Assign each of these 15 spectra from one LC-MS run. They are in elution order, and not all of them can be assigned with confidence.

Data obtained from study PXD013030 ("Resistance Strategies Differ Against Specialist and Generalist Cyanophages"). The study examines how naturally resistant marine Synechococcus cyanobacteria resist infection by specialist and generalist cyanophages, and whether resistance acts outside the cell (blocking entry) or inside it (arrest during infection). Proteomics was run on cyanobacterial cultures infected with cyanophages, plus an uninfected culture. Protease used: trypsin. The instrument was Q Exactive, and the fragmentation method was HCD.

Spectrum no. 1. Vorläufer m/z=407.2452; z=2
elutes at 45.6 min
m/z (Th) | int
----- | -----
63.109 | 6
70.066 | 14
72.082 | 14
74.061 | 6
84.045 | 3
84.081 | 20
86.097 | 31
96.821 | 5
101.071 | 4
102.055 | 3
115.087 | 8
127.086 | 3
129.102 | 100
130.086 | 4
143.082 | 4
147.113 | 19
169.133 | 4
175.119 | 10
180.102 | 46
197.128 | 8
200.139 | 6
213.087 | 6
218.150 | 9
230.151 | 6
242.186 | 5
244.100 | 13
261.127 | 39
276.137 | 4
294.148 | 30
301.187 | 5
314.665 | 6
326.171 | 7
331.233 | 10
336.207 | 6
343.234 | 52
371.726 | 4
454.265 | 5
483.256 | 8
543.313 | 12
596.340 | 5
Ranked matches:
  AAKPDIKA - moderate, 80%
Neutral mass: 812.476 Da
Peaks accounted for:
  218.150 y2
  331.233 y3
  543.313 y5
  336.207 y6++
  371.726 y7++
  143.082 b2
  483.256 b5
  596.340 b6
  200.139 y2-H2O
  115.087 a2
  326.171 int PDI
  454.265 int KPDI
  70.066 immonium P
  84.081 immonium K-NH3
  86.097 immonium L/I

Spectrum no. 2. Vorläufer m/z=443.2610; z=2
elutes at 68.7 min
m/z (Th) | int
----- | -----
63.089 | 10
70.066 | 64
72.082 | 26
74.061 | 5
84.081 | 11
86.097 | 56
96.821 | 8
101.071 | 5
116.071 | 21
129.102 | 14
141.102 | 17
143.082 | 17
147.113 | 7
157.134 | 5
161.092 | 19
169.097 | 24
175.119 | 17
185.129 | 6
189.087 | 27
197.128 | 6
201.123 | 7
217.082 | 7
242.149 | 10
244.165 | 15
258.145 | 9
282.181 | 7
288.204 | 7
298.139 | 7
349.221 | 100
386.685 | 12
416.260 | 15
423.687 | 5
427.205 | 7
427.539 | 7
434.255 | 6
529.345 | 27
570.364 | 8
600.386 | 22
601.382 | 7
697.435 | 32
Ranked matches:
  STPALIQR - very strong, 99%
Modified residues: none; Precursor mass error: -0.6 ppm; Bond coverage: 5 of 7; Neutral mass: 884.507 Da
Peaks accounted for:
  175.119 y1
  416.260 y3
  529.345 y4
  600.386 y5
  697.435 y6
  349.221 y6++
  189.087 b2
  161.092 a2
  258.145 a3
  434.255 parent-H2O++
  141.102 int PA-CO
  157.134 int AL-CO
  169.097 int PA
  185.129 int AL
  242.149 int IQ
  282.181 int PAL
  70.066 immonium P
  74.061 immonium T
  86.097 immonium L/I
  101.071 immonium Q

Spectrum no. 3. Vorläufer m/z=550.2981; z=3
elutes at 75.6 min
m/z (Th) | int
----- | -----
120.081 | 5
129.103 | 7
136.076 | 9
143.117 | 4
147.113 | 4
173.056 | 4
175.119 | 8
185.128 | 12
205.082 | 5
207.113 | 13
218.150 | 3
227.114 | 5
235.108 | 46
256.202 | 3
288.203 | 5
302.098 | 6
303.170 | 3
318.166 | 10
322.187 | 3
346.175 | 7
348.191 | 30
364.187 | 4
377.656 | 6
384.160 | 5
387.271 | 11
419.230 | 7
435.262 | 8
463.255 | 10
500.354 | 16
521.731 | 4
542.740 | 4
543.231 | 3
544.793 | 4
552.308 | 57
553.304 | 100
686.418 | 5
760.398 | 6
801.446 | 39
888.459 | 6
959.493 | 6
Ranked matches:
  KM[Oxidation]AAC[Carbamidomethyl]LRDGEIVLR via the M+1 peak - strong, 90%
Modified residues: oxidation on M2 and carbamidomethylation on C5; Bond coverage: 6 of 13; Neutral mass: 1647.872 Da (M+1 peak)
Peaks accounted for:
  175.119 y1
  288.203 y2
  387.271 y3
  500.354 y4
  686.418 y6
  801.446 y7

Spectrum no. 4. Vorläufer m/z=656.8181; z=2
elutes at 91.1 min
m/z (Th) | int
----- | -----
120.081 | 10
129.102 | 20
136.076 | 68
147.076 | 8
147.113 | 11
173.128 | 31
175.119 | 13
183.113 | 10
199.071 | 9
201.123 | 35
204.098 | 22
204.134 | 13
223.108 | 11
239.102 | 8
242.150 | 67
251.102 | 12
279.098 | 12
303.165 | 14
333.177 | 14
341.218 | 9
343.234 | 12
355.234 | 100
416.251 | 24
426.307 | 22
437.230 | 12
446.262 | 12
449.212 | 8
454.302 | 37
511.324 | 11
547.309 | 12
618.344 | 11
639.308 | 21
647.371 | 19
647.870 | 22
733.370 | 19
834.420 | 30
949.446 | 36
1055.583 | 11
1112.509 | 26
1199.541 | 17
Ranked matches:
  LSYDTDATIE[Carbamidomethyl]K - moderate, 70%
Neutral mass: 1311.622 Da
Peaks accounted for:
  147.113 y1
  333.177 y2
  446.262 y3
  547.309 y4
  618.344 y5
  733.370 y6
  834.420 y7
  949.446 y8
  1112.509 y9
  1199.541 y10
  201.123 b2
  129.102 y1-H2O
  183.113 b2-H2O
  173.128 a2
  136.076 immonium Y

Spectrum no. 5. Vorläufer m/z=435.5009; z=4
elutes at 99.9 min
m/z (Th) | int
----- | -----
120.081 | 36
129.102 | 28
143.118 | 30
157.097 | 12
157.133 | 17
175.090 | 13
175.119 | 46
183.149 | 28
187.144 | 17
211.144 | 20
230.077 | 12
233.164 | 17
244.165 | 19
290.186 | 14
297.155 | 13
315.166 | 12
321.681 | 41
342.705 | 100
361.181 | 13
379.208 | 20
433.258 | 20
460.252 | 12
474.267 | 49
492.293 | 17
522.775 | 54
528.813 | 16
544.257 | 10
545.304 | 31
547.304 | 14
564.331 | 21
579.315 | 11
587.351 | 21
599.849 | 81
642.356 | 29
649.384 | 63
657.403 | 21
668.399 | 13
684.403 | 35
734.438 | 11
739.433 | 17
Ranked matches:
  VGDGLVAAH[Carbamidomethyl]IIARPHR - very weak, 35%
  VGDGLVAAHIIARPH[Carbamidomethyl]R - very weak, 35%
The site of the modification is ambiguous.
Neutral mass: 1737.974 Da
Peaks accounted for under the best match:
  175.119 y1
  528.813 y8++
  564.331 y9++
  599.849 y10++
  649.384 y11++
  433.258 y11+++
  734.438 y13++
  547.304 y15+++
  157.097 b2
  129.102 a2
  230.077 int GDG
  379.208 int AH[Carbamidomethyl]I
  492.293 int AH[Carbamidomethyl]II

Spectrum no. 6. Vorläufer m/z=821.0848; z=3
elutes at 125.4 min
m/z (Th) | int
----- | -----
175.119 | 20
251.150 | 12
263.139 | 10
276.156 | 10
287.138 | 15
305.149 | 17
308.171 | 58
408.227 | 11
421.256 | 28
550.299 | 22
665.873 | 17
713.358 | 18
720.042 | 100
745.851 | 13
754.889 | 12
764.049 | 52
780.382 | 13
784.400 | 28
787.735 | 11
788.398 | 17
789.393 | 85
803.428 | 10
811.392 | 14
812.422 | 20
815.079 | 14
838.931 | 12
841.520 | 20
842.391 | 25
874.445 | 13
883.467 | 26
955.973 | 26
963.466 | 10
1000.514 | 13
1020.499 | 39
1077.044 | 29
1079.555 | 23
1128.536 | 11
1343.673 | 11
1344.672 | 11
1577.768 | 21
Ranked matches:
  VAHLEYAVPHDEEEPKNILEK via the M+1 peak - very strong, 99%
Modified residues: none; Bond coverage: 11 of 20; Neutral mass: 2460.233 Da (M+1 peak)
Peaks accounted for:
  276.156 y2
  841.520 y7
  1343.673 y11
  1577.768 y13
  789.393 y13++
  838.931 y14++
  874.445 y15++
  955.973 y16++
  1020.499 y17++
  1077.044 y18++
  764.049 y19+++
  308.171 b3
  421.256 b4
  550.299 b5
  713.358 b6
  784.400 b7
  883.467 b8
  745.851 b13++
  780.382 y13-H2O++
  815.079 parent-NH3+++
  251.150 int HL
  1344.672 y11 M+1

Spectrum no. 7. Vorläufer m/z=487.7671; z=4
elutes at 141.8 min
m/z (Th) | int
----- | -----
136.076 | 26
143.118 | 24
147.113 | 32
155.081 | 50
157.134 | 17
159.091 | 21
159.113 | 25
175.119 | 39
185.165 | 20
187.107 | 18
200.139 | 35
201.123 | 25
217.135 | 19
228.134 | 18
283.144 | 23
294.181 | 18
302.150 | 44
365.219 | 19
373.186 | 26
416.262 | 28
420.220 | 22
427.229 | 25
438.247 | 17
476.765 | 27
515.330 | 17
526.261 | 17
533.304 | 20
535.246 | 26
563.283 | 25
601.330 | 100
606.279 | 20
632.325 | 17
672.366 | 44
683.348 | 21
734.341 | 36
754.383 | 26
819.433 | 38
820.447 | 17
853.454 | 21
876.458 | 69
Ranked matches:
  [Carbamidomethyl]-GLKPEETALVVAHDAVNK - very weak, 35%
Neutral mass: 1947.039 Da
Peaks accounted for:
  147.113 y1
  683.348 y6
  754.383 y7
  853.454 y8
  427.229 y8++
  476.765 y9++
  533.304 y10++
  228.134 b2
  200.139 a2

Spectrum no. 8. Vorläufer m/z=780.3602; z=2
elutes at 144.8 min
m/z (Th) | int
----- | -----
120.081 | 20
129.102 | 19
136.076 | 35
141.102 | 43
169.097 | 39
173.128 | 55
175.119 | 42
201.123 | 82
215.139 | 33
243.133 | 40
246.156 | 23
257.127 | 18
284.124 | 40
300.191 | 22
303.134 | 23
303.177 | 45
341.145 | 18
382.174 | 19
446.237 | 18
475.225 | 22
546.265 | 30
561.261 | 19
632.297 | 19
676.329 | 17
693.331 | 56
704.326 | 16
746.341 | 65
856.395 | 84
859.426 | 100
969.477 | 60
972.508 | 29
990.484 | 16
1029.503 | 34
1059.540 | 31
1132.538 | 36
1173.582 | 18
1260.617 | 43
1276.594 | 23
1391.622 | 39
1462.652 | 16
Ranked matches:
  PADGSYLYFAGDGAR - very strong, 99%
Modified residues: none; Precursor mass error: +0.4 ppm; Bond coverage: 13 of 14; Neutral mass: 1558.706 Da
Peaks accounted for:
  175.119 y1
  246.156 y2
  303.177 y3
  475.225 y5
  546.265 y6
  693.331 y7
  856.395 y8
  969.477 y9
  1132.538 y10
  1276.594 y12
  1391.622 y13
  1462.652 y14
  169.097 b2
  284.124 b3
  341.145 b4
  704.326 b7
  141.102 a2
  676.329 a7
  382.174 int YFA
  120.081 immonium F
  136.076 immonium Y

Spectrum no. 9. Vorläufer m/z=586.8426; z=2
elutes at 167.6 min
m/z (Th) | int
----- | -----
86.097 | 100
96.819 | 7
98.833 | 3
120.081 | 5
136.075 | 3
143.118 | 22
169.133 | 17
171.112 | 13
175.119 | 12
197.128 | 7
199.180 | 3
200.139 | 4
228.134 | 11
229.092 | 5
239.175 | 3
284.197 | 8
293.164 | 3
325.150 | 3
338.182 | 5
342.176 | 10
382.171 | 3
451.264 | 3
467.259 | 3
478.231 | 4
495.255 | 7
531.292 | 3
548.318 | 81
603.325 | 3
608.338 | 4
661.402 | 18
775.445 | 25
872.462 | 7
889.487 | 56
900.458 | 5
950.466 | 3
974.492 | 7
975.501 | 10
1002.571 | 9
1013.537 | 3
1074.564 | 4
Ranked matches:
  GLINNLPLYR - very strong, 99%
Modified residues: none; Precursor mass error: -0.6 ppm; Bond coverage: 8 of 9; Neutral mass: 1171.671 Da
Peaks accounted for:
  175.119 y1
  338.182 y2
  451.264 y3
  548.318 y4
  661.402 y5
  775.445 y6
  889.487 y7
  1002.571 y8
  171.112 b2
  284.197 b3
  531.292 y4-NH3
  872.462 y7-NH3
  495.255 b5-NH3
  608.338 b6-NH3
  143.118 a2
  200.139 int IN-CO
  228.134 int IN
  229.092 int NN
  342.176 int INN
  86.097 immonium L/I
  136.075 immonium Y

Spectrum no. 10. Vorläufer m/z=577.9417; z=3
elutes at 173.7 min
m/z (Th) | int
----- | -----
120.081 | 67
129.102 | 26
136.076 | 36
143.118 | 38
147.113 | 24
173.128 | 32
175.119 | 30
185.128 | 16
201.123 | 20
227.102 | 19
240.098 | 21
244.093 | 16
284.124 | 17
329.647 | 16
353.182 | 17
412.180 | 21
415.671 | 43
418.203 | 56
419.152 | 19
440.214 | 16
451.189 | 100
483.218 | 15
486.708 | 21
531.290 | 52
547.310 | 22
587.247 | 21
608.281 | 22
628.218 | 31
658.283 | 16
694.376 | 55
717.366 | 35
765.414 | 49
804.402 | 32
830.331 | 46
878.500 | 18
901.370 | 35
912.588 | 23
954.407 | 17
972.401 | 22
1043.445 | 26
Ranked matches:
  [Carbamidomethyl]-GDDPDAPELAFEASLK - very weak, 20%
  GDDPD[Carbamidomethyl]APELAFEASLK - very weak, 5%
The site of the modification is ambiguous.
Neutral mass: 1730.803 Da
Peaks accounted for under the best match:
  147.113 y1
  547.310 y5
  694.376 y6
  765.414 y7
  878.500 y8
  628.218 b6
  129.102 y1-H2O
  201.123 y4-NH3++
  284.124 int PDA
  120.081 immonium F

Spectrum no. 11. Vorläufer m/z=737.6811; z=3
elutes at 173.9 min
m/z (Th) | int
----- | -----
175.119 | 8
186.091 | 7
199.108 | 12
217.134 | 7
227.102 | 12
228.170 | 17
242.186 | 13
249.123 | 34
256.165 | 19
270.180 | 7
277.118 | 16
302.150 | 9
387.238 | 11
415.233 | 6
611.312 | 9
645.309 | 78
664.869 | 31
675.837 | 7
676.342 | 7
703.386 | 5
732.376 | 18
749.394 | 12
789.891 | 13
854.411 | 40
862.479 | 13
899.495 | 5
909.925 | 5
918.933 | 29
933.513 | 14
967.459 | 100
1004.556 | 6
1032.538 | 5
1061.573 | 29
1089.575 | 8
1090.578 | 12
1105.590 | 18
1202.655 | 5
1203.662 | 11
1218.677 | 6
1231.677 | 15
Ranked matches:
  FEPEEDLEYVELEEQRR via the M+1 peak - very strong, 99%
Modified residues: none; Bond coverage: 8 of 16; Neutral mass: 2210.021 Da (M+1 peak)
Peaks accounted for:
  175.119 y1
  611.312 y9++
  675.837 y10++
  732.376 y11++
  789.891 y12++
  854.411 y13++
  918.933 y14++
  967.459 y15++
  645.309 y15+++
  277.118 b2
  909.925 y14-H2O++
  249.123 a2
  199.108 int EP-CO
  227.102 int EP
  676.342 y10++ M+1

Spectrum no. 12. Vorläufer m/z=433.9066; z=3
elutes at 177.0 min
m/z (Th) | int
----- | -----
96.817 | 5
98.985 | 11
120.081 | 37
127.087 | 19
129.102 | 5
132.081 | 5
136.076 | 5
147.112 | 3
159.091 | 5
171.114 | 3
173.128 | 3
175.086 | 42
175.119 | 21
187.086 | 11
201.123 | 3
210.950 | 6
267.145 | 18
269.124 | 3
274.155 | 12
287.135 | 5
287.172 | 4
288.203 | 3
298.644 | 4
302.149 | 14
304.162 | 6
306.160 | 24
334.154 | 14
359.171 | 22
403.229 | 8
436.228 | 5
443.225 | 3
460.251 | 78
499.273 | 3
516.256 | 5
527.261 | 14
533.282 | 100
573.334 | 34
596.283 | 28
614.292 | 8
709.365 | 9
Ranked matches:
  [Carbamidomethyl]-PFGPASLLGVER - moderate, 75%
Neutral mass: 1298.698 Da
Peaks accounted for:
  175.119 y1
  304.162 y2
  403.229 y3
  460.251 y4
  573.334 y5
  287.172 y5++
  302.149 b2
  359.171 b3
  527.261 b5
  614.292 b6
  287.135 y2-NH3
  443.225 y4-NH3
  596.283 b6-H2O
  709.365 b7-H2O
  127.087 a1
  274.155 a2
  171.114 int LG
  173.128 int SL-CO
  201.123 int SL
  120.081 immonium F

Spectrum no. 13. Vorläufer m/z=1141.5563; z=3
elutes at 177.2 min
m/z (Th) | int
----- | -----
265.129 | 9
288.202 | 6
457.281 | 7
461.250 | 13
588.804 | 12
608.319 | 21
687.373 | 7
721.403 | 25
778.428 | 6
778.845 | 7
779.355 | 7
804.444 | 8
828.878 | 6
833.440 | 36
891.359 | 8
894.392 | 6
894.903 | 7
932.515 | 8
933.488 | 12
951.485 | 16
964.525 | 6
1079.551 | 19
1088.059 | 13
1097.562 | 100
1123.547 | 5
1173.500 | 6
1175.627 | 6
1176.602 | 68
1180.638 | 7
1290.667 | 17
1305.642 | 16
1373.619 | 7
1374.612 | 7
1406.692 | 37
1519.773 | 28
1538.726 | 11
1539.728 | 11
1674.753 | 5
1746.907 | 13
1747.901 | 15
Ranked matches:
  DSAIAGELDAYHMLAPMPISMTLGLGTSPFSVK via the M+2 peak - very weak, 25%
Neutral mass: 3421.647 Da (M+2 peak)
Peaks accounted for:
  1374.612 b13
  1747.901 y17-H2O

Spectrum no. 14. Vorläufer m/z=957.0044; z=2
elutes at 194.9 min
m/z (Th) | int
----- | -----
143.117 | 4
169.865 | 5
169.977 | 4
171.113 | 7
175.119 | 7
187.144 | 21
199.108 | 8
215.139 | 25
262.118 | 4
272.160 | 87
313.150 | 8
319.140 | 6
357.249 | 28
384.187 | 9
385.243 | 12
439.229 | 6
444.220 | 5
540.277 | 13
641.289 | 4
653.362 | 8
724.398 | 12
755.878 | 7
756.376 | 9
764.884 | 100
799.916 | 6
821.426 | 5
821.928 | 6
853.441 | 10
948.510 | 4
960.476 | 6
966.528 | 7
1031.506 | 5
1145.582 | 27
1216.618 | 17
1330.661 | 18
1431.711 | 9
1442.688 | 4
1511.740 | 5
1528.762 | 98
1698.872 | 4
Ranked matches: unidentified
Neutral mass: 1911.994 Da

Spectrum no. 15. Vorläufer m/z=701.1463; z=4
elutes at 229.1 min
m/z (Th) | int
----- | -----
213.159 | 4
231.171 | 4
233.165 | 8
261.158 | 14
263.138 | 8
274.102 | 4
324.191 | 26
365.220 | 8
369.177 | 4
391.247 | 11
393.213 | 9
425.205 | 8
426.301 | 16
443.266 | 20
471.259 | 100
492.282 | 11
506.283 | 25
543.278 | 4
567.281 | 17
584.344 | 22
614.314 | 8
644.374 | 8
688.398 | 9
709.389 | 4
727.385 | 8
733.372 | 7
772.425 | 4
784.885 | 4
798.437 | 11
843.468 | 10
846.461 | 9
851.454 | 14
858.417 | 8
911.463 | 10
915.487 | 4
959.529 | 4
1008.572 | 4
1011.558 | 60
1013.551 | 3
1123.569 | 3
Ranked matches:
  TAADLAALAPLLVAAADAGLPAAQDILQR via the M+1 peak - strong, 90%
Modified residues: none; Bond coverage: 8 of 28; Neutral mass: 2800.556 Da (M+1 peak)
Peaks accounted for:
  644.374 y5
  772.425 y6
  843.468 y7
  1011.558 y9
  506.283 y9++
  543.278 b6
  614.314 b7
  798.437 b9
  1008.572 b11
  709.389 b8-H2O